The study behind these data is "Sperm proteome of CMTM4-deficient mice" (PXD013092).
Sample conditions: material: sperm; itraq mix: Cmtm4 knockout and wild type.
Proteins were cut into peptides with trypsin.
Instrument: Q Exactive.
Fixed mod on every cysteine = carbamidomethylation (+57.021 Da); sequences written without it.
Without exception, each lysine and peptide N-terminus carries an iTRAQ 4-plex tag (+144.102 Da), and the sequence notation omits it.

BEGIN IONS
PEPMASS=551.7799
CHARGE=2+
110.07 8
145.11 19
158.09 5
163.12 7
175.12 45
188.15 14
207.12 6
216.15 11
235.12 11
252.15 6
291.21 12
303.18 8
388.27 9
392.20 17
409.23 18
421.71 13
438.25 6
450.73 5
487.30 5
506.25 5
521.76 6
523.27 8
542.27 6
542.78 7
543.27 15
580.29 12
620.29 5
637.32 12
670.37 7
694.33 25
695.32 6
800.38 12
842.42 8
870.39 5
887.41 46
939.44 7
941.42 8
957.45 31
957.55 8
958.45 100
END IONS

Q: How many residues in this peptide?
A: Residues: 8.

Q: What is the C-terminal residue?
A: R (arginine).

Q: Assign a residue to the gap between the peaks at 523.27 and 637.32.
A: The difference is 114.05, which corresponds to asparagine (N), residue mass 114.04.

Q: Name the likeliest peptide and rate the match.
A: ASYNNPHR, probability 0.99

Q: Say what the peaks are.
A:
110.07  immonium H
145.11  intact tag
158.09  y1-NH3
175.12  y1
188.15  a1
207.12  PH-CO internal
216.15  b1
235.12  PH internal
303.18  b2
392.20  y3-NH3
409.23  y3
438.25  a3
506.25  y4-NH3
523.27  y4
542.78  precursor-H2O^2+
543.27  precursor-NH3^2+
580.29  b4
620.29  y5-NH3
637.32  y5
694.33  b5
800.38  y6
870.39  y7-NH3
887.41  y7